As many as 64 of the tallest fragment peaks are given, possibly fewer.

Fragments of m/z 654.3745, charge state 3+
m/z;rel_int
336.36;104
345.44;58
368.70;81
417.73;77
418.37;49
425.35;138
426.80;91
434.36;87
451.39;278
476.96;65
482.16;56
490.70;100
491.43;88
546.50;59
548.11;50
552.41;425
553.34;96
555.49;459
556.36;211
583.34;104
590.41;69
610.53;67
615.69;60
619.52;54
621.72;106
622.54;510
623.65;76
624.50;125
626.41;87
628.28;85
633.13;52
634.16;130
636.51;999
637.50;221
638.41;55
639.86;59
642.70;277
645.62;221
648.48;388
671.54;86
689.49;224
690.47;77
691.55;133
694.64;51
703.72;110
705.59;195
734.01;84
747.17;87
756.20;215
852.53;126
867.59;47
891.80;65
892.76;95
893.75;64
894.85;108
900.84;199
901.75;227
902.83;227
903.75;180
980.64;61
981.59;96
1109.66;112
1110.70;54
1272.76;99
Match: (tmtpro)-NHPTLIEYHTK(tmtpro)
Confidence: 99%
Close rivals: -
Modified residues: a TMTpro tag on the N-terminus and a TMTpro tag on K11; Precursor error: -0.5 ppm; Explained intensity: 51%; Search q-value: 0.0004; Protein: Apolipoprotein A-I (Apoa1, P04639); Neutral mass: 1960.102 Da
Assignments: 345.44 y3^2, 425.35 b5-H2O^2, 426.80 y4^2, 434.36 b5^2 or y1-NH3, 451.39 y1, 491.43 y5^2, 546.50 b7-H2O^2, 548.11 y6^2, 552.41 y2, 553.34 y2 iso1, 555.49 b7^2, 636.51 b8^2 or b3-NH3, 648.48 p-H2O^3, 671.54 y3-H2O, 689.49 y3, 690.47 y3 iso1, 703.72 y9^2, 705.59 b9^2, 747.17 b10-H2O^2, 756.20 b10^2, 852.53 y4, 867.59 b5, 980.64 b6, 981.59 y5, 1109.66 b7, 1110.70 b7 iso1, 1272.76 b8

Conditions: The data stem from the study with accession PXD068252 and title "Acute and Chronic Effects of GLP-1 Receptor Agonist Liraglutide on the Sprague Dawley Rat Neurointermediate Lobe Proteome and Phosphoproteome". The sample comes from Rattus norvegicus. The sample was digested using trypsin. Spectra from Orbitrap Fusion Lumos, fragmentation method CID. The fragment scans are low resolution (about ±0.5 m/z).